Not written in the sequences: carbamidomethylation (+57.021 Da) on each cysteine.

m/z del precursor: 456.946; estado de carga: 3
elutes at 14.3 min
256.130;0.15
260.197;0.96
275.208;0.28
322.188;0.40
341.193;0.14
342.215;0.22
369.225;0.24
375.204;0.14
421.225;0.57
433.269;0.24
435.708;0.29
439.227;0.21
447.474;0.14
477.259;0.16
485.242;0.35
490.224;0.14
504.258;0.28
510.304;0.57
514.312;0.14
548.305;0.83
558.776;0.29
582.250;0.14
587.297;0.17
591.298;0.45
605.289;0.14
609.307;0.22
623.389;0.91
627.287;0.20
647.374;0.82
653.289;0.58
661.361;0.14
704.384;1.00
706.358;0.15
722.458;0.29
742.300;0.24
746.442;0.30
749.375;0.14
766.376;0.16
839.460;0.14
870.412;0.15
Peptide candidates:
1. NKVPAIVVSADKK - 99%
Modifications: none
Formula: C61H109N17O18
Share of listed intensity explained: 33%
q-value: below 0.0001
Residues whose order the peaks leave open: N1-V3, P4-A5, S9-D11
Fragment matches:
- 275.208: y_2
- 548.305: y_5
- 647.374: y_6
- 746.442: y_7
- 514.312: y_10++
- 342.215: b_3
- 510.304: b_5
- 623.389: b_6
- 722.458: b_7
Likely co-fragmented peptide: ARFETTFVKDHDEAR (4+, m/z 456.23): y_4 490.224, b_4 504.258, y_5 627.287, b_6 706.358, y_7 870.412

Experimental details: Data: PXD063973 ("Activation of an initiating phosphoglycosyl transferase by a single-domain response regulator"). organism=Myxococcus xanthus DK 1622. Experimental condition: strain: DK1622 background; material: cells. The sample was digested using trypsin. Instrument and fragmentation method: Orbitrap Exploris 480, HCD.